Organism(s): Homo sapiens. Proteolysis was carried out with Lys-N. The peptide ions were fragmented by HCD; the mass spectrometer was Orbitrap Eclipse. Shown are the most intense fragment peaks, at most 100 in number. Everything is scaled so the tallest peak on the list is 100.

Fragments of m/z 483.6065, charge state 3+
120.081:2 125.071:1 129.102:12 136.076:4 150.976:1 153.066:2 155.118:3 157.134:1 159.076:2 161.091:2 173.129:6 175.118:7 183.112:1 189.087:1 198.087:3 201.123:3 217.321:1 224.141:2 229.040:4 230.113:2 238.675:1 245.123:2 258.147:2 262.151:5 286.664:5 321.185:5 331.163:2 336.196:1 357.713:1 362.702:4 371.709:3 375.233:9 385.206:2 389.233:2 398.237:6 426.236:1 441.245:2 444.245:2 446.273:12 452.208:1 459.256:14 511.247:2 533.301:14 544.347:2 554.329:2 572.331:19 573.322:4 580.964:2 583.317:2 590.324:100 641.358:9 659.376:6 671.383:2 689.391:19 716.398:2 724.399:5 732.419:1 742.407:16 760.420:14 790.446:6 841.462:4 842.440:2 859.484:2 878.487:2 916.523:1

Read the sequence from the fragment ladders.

The precursor at m/z 483.6065 with charge 3+ has a neutral mass of 1447.798 Da.

y ladder from the C-terminus, baseline water + proton = 19.018:
y1 175.118: +156.100 = R
y2 262.151: +87.033 = S
y3 375.233: +113.082 = L/I
y4 446.273: +71.040 = A
y5 533.301: +87.028 = S
y6 590.324: +57.023 = G
y7 689.391: +99.067 = V
y8 790.446: +101.055 = T
Delta (MH+ - last y): 658.36 = an unresolved gap

The b-ion series, read from the N-terminus, with a start of 1.007 (one proton):
b 459.256: +458.249 = an unresolved gap
b 572.331: +113.075 = L/I
b 659.376: +87.045 = S
b 760.420: +101.044 = T
b 859.484: +99.064 = V
b 916.523: +57.039 = G

Reading, N- to C-terminus: <458.249>LSTVGSALSR (unresolved stretches are given as masses). I and L are not distinguished.

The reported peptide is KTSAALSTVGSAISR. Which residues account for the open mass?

The gap of 458.249 is KTSAA, calculated 458.249.
Its calculated mass is 1447.799 Da, and the precursor gives 1447.798.

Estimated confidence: 99%
Identified fragments: 159.08: internal SA, 161.09: internal TS-CO, 173.13: internal LS-CO, 175.12: y1, 183.11: internal LS-H2O, 189.09: internal TS, 201.12: internal LS, 230.11: internal SAA, 245.12: y2-NH3, 258.15: y5-H2O(2+), 262.15: y2, 286.66: y6-H2O(2+), 321.19: b7-H2O(2+), 331.16: internal TSAA, 336.20: y7-H2O(2+), 371.71: b8-H2O(2+), 375.23: y3, 441.25: b5-H2O, 446.27: y4, 459.26: b5, 533.30: y5, 544.35: a6, 554.33: b6-H2O, 572.33: b6, 590.32: y6, 641.36: b7-H2O, 659.38: b7, 671.38: y7-H2O, 689.39: y7, 732.42: a8, 742.41: b8-H2O, 760.42: b8, 790.45: y8, 841.46: b9-H2O, 859.48: b9, 916.52: b10